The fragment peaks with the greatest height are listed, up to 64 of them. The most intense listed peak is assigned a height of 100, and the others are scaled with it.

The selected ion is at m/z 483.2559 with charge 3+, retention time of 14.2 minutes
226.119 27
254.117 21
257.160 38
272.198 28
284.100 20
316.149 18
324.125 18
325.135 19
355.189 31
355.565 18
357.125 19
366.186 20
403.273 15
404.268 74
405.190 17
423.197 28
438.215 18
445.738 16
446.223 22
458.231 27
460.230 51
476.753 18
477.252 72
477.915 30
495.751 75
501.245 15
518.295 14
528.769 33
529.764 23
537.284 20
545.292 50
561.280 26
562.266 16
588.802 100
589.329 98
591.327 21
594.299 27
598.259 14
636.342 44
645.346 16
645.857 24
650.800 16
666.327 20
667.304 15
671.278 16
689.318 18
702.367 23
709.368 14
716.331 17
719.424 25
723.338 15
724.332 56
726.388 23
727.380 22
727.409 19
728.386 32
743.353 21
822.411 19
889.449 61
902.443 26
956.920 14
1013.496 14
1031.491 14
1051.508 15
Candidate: GTLSVTYHADKQK
Probability correct: 99%
Explained intensity: 37%; Bond coverage: 9 of 12; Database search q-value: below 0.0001; Source protein: AsmA-like C-terminal region (SAMN05444388_101602, A0A1M5GWU3); Species: Flavobacterium johnsoniae; Observed mass: 1446.746 Da
Matched peaks:
| m/z | ion |
|---|---|
| 403.27 | y3 |
| 518.30 | y4 |
| 589.33 | y5 |
| 726.39 | y6 |
| 889.45 | y7 |
| 495.75 | y8^2 |
| 545.29 | y9^2 |
| 588.80 | y10^2 |
| 645.35 | y11^2 |
| 257.16 | y2-18 |
| 709.37 | y6-17 |
| 355.19 | y6-17^2 |
| 636.34 | y11-18^2 |
| 477.25 | p-18^3 |
| 501.25 | int VTYH |

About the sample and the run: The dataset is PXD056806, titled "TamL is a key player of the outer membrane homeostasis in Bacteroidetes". The sample was sourced from Flavobacterium johnsoniae. Conditions of this sample: medium: CYE medium. Protease used: trypsin. The spectra were recorded on timsTOF Pro.